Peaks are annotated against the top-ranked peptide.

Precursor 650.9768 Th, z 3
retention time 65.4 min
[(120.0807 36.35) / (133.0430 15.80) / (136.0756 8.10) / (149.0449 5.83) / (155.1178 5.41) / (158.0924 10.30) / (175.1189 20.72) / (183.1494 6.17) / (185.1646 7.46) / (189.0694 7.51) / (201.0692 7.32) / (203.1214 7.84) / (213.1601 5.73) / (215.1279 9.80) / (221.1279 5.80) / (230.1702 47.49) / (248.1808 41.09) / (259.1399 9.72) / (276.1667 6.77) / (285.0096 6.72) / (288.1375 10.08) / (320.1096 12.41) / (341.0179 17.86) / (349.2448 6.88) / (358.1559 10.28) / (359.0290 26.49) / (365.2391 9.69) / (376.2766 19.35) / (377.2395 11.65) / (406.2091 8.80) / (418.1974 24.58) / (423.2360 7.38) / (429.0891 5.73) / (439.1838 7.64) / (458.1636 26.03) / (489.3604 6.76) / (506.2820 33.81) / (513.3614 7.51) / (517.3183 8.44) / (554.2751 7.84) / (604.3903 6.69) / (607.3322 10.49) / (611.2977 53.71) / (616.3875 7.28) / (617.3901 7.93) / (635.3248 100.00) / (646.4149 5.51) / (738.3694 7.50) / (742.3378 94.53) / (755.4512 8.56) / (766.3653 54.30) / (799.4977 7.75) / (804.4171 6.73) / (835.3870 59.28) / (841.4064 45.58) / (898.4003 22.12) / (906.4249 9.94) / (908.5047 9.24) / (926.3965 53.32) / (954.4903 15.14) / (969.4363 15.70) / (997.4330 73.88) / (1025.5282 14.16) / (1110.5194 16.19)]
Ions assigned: [(175.1189, "y1 +R"), (276.1667, "y2 +T"), (423.2360, "y3 +F"), (554.2751, "y4 +M"), (611.2977, "y5 +G"), (742.3378, "y6 +M"), (841.4064, "y7 +V"), (954.4903, "y8 +L"), (1025.5282, "y9 +A"), (377.2395, "b1 +[+229.1629]-F"), (506.2820, "b2 +E"), (635.3248, "b3 +E"), (766.3653, "b4 +M"), (926.3965, "b5 +C[+57.0215]"), (997.4330, "b6 +A"), (1110.5194, "b7 +L"), (158.0924, "y1-NH3"), (259.1399, "y2-NH3"), (406.2091, "y3-NH3"), (349.2448, "a1"), (607.3322, "a3"), (738.3694, "a4"), (898.4003, "a5"), (969.4363, "a6"), (185.1646, "internal LV-CO"), (189.0694, "internal MG"), (213.1601, "internal LV"), (288.1375, "internal VMG"), (320.1096, "internal MGM"), (120.0807, "immonium F"), (133.0430, "immonium C(cam)"), (230.1702, "cleaved tag")]
Likeliest peptide: [+229.1629]-FEEMC[+57.0215]ALVMGMFTR
How sure: 0.99
Chemical formula: C82[13C]4H136N19[15N]O23S4
Monoisotopic mass: 1949.9075 Da
Matched intensity: 68%
Bond coverage: 13 of 13
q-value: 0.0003
Measured neutral mass: 1949.909 Da
Residues the ladder does not order: none

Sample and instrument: Sample: Rattus norvegicus. The sample: material: whole brain. enzyme=trypsin. Acquired on Orbitrap Fusion with HCD.